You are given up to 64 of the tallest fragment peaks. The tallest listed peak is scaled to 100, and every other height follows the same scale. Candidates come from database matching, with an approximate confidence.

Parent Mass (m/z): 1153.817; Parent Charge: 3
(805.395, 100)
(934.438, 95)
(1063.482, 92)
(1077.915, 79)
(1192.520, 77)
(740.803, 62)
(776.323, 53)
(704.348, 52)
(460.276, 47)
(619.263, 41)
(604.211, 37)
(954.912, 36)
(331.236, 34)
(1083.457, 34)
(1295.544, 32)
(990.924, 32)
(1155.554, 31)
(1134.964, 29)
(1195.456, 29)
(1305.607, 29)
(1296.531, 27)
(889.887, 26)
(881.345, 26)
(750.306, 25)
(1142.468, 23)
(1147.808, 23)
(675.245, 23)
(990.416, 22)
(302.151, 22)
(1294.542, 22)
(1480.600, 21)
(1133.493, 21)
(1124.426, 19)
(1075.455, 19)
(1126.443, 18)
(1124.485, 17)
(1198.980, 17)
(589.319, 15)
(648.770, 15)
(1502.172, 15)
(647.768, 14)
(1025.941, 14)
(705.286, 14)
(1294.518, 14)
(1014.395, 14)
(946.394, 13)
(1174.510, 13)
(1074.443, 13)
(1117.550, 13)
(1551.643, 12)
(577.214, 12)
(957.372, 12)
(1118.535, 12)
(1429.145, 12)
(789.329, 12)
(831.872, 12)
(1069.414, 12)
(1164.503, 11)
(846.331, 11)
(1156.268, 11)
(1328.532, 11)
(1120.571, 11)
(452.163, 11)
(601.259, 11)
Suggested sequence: no confident match

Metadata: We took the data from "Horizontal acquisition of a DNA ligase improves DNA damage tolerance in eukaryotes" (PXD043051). The sample under study is from Adineta vaga. Conditions of this sample: material: whole animal soluble protein extract. Proteolysis: trypsin. These spectra were measured on timsTOF Pro.